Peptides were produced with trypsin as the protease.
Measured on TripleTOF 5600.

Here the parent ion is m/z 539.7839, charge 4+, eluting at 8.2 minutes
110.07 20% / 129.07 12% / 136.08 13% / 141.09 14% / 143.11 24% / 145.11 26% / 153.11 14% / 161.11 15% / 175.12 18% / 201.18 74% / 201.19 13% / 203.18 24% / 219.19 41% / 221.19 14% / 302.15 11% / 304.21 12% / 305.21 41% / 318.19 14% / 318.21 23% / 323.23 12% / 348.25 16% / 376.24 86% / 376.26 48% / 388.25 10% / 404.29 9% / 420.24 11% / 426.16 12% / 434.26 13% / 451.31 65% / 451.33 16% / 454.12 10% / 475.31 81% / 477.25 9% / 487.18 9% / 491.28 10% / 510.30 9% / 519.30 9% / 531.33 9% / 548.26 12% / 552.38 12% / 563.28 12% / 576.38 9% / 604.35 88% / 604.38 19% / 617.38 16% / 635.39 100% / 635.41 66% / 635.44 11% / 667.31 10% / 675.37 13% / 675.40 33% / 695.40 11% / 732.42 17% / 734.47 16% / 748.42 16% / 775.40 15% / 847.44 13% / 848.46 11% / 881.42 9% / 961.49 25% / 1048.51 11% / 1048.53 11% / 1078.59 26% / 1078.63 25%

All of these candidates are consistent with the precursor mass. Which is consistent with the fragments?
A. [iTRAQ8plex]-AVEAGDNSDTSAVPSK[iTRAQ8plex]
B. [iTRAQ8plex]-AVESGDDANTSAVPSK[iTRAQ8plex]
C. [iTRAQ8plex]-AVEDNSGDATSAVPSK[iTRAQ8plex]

Answer: A
Looking at matched b and y ions, we get 12 for A, 8 for B and 7 for C.

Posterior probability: 0.99
What each peak is: y3 2+ 318.21, a1 348.25, b1 376.24, y1 451.31, b2 475.31, b3 604.35, y3-H2O 617.38, y3 635.41, b4 675.40, b5 732.42, y4 734.47, b6 847.44, b7 961.49, b8 1048.53